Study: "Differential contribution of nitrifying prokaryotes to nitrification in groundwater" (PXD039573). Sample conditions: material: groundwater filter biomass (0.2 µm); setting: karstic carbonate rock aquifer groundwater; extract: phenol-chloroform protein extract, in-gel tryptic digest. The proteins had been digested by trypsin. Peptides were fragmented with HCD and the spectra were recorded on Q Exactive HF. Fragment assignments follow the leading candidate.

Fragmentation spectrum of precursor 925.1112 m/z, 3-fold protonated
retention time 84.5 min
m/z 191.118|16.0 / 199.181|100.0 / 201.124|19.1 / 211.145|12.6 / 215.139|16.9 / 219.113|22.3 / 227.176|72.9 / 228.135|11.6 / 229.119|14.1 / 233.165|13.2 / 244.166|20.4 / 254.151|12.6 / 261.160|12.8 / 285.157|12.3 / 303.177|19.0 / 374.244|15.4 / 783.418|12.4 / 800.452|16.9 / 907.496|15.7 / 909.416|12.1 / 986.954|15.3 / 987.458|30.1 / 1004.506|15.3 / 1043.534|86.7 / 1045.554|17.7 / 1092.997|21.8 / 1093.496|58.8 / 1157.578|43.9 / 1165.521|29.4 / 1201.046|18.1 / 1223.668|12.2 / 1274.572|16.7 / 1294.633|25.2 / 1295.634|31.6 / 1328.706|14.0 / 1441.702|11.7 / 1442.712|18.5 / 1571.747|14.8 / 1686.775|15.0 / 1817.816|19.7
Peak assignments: 783.418 (y6), 1043.534 (y8), 1157.578 (y9), 1294.633 (y10), 1441.702 (y11), 986.954 (y16(2+)), 1092.997 (y18(2+)), 227.176 (b2), 374.244 (b3), 199.181 (a2), 191.118 (internal-FA-CO), 219.113 (internal-FA), 228.135 (internal-NL), 233.165 (internal-IF-CO), 261.160 (internal-IF), 987.458 (y16(2+) isotope), 1295.634 (y10 isotope), 1442.712 (y11 isotope)
Best match: IIFAGSPDGVMDEFHNPYAYNLFR 0.90
Calculated mass: 2772.3006 Da | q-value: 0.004 | Measured neutral mass: 2772.312 Da | Order not fixed by the main ion series: A4-S6, P7-D8, G9-E13, P17-Y18, A19-R24